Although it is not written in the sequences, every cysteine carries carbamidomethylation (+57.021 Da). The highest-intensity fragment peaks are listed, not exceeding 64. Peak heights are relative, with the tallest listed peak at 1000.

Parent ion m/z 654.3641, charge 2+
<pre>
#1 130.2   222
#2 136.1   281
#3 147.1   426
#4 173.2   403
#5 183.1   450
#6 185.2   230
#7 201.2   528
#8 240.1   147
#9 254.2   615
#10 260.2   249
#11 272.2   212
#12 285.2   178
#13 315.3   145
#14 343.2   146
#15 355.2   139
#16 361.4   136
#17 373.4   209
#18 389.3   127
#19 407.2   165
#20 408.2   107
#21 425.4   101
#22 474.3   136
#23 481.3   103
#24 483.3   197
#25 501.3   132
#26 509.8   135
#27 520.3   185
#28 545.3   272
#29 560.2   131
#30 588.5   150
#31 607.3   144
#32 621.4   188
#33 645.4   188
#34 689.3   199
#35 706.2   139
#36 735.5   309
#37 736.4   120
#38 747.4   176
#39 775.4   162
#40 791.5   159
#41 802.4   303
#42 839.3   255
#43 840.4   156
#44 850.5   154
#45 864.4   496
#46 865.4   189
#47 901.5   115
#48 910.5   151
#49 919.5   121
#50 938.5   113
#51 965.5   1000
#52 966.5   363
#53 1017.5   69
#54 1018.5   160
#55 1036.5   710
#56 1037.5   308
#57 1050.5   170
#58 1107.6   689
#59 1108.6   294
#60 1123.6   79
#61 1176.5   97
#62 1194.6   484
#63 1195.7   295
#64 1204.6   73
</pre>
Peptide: EAAAEYTKLLAK (95%)
Elemental formula: C59H98N14O19 | Precursor error: +0.3 ppm | Intensity explained: 51% | Cleavages seen: 5 of 11 | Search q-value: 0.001 | Species: Danio rerio | Precursor neutral mass: 1306.714 Da
Fragment annotation:
<pre>
#1 130.2   222 y1-NH3
#2 136.1   281 immonium Y
#3 147.1   426 y1
#4 173.2   403 a2
#5 183.1   450 b2-H2O
#6 185.2   230 unassigned
#7 201.2   528 b2
#8 240.1   147 unassigned
#9 254.2   615 b3-H2O
#10 260.2   249 unassigned
#11 272.2   212 b3
#12 285.2   178 unassigned
#13 315.3   145 a4
#14 343.2   146 b4
#15 355.2   139 unassigned
#16 361.4   136 unassigned
#17 373.4   209 unassigned
#18 389.3   127 unassigned
#19 407.2   165 unassigned
#20 408.2   107 unassigned
#21 425.4   101 unassigned
#22 474.3   136 unassigned
#23 481.3   103 unassigned
#24 483.3   197 y8^2
#25 501.3   132 unassigned
#26 509.8   135 unassigned
#27 520.3   185 unassigned
#28 545.3   272 unassigned
#29 560.2   131 unassigned
#30 588.5   150 unassigned
#31 607.3   144 unassigned
#32 621.4   188 unassigned
#33 645.4   188 precursor-H2O^2
#34 689.3   199 unassigned
#35 706.2   139 unassigned
#36 735.5   309 unassigned
#37 736.4   120 unassigned
#38 747.4   176 unassigned
#39 775.4   162 unassigned
#40 791.5   159 unassigned
#41 802.4   303 unassigned
#42 839.3   255 unassigned
#43 840.4   156 unassigned
#44 850.5   154 unassigned
#45 864.4   496 b8
#46 865.4   189 b8+i
#47 901.5   115 unassigned
#48 910.5   151 unassigned
#49 919.5   121 unassigned
#50 938.5   113 unassigned
#51 965.5   1000 y8
#52 966.5   363 y8+i
#53 1017.5   69 unassigned
#54 1018.5   160 unassigned
#55 1036.5   710 y9
#56 1037.5   308 y9+i
#57 1050.5   170 unassigned
#58 1107.6   689 y10
#59 1108.6   294 y10+i
#60 1123.6   79 unassigned
#61 1176.5   97 unassigned
#62 1194.6   484 unassigned
#63 1195.7   295 unassigned
#64 1204.6   73 unassigned
</pre>

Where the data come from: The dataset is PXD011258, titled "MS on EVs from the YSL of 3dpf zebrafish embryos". Species sampled: Danio rerio. The enzyme used for digestion was trypsin. Run on LTQ Orbitrap, fragmented with HCD. Fragment tolerance: 0.5 m/z.